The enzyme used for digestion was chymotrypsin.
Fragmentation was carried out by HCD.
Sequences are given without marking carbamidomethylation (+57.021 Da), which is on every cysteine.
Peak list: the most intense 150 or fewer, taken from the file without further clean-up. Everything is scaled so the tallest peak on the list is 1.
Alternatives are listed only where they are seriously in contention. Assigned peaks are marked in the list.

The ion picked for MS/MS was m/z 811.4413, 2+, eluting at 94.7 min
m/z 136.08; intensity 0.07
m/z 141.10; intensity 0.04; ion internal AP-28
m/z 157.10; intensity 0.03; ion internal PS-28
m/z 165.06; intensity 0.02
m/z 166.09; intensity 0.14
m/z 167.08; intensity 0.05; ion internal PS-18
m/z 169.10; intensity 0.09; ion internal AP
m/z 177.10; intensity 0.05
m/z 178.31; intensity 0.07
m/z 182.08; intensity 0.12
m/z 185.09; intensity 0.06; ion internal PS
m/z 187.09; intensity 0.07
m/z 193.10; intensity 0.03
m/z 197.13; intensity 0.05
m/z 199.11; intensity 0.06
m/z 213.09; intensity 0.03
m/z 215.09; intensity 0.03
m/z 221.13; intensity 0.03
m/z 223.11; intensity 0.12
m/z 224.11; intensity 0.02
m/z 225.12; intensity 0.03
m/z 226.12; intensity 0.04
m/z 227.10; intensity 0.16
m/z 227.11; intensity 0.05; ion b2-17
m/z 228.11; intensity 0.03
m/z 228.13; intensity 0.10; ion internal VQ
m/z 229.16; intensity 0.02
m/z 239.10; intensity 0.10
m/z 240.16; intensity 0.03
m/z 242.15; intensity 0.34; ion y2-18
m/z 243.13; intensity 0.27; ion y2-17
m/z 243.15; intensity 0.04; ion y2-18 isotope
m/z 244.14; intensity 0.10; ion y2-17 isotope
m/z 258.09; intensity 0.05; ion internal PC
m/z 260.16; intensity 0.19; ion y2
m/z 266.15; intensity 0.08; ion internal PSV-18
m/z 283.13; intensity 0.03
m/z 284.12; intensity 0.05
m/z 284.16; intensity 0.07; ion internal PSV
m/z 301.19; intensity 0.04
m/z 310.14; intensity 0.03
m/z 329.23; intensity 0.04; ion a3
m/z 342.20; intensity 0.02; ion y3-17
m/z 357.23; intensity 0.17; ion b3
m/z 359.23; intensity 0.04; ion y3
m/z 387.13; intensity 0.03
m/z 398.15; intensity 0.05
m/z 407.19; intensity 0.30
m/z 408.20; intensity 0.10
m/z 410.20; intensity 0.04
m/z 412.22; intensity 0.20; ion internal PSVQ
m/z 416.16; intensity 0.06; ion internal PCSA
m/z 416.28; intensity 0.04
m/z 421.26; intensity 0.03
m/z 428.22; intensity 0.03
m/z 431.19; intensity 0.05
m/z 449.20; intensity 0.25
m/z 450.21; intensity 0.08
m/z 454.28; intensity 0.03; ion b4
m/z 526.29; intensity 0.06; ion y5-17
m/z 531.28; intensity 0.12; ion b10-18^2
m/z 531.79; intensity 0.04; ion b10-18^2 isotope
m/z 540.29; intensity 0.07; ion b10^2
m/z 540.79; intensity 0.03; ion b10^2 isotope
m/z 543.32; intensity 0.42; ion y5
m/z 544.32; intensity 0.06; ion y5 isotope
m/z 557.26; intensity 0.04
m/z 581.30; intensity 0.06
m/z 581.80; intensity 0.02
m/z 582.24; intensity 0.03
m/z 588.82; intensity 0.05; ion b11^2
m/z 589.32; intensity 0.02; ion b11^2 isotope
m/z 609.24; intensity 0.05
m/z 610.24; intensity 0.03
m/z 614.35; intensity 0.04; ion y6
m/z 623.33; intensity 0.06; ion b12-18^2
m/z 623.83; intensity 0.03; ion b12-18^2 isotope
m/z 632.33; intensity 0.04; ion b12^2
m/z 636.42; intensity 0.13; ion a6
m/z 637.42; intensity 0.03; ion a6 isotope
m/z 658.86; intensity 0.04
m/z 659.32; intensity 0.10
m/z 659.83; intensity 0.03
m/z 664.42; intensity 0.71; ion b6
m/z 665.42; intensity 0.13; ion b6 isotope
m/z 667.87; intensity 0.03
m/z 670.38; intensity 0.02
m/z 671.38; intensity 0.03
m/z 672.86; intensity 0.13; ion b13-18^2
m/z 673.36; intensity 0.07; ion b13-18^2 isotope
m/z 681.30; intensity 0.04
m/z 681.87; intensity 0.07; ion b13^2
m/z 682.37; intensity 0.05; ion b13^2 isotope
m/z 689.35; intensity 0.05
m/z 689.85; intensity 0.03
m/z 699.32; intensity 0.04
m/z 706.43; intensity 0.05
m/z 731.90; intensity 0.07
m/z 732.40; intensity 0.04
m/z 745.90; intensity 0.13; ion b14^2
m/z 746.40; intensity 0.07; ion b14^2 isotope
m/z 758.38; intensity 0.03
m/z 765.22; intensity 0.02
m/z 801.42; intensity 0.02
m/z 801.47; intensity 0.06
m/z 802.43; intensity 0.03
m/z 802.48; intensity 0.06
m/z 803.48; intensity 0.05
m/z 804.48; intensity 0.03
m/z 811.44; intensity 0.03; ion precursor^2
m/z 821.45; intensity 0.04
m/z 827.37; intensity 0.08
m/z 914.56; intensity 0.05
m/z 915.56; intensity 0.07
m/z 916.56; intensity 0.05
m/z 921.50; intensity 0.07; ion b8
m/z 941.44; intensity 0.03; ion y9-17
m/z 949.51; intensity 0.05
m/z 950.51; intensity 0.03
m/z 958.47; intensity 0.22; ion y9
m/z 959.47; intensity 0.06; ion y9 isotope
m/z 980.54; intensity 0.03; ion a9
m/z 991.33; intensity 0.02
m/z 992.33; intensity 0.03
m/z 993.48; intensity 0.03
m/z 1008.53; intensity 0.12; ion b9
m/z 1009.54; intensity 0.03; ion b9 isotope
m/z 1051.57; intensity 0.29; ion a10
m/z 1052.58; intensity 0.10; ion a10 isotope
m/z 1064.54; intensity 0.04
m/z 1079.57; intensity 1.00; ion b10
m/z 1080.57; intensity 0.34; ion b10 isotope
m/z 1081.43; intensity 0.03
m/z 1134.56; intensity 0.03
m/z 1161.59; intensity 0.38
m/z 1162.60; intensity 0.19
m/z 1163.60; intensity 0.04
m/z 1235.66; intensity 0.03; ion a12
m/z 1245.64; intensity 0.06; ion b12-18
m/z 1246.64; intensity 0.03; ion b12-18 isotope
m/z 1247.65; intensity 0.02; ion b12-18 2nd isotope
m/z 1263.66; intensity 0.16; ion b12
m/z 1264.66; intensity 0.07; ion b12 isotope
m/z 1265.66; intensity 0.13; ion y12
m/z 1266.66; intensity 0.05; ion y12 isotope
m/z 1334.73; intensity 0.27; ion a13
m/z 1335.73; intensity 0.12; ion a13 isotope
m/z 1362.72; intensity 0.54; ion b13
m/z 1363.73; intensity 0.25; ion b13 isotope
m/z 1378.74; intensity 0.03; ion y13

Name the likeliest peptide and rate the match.
SRLPPLPCSAPSVQL (confidence 0.99)

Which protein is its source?
Immunoglobulin superfamily containing leucine-rich repeat protein (ISLR, O14498), residues 222 to 236.

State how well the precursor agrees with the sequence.
The error is +1.4 ppm relative to the theoretical m/z of 811.4402.